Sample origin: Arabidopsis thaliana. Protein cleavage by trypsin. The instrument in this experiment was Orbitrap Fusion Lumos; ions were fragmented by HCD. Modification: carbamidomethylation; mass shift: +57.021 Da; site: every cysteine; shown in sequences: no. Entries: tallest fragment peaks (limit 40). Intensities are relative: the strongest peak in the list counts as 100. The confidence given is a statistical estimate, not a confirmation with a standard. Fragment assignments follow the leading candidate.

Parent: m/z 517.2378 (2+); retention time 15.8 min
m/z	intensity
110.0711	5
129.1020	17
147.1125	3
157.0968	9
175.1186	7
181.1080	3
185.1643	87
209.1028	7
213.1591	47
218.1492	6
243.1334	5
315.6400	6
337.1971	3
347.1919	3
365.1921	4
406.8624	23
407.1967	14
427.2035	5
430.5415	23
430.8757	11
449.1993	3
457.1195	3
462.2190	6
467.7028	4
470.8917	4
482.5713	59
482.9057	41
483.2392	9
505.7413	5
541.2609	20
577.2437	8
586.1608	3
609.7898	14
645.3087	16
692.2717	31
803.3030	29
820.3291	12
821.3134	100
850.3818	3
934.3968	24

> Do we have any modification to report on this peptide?
Modified: yes (deamidation on N4).

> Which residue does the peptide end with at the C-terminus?
Residue: lysine (K).

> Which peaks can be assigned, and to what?
147.1125 [y1], 218.1492 [y2], 347.1919 [y3], 462.2190 [y4], 577.2437 [y5], 692.2717 [y6], 821.3134 [y7], 934.3968 [y8], 467.7028 [y8(2+)], 213.1591 [b2], 129.1020 [y1-H2O], 803.3030 [y7-H2O], 185.1643 [a2], 243.1334 [int LE]

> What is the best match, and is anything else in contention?
#1 VLEN[Deamidated]DDEAK 99%

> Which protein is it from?
MDIS1-interacting receptor like kinase 2 (MIK2, Q8VZG8), residues 864 to 872 (other genes whose proteins hold it: 4).

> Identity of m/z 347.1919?
At m/z 347.1919 the ion is y3, which denotes the last 3 residues (EAK), charge 1+.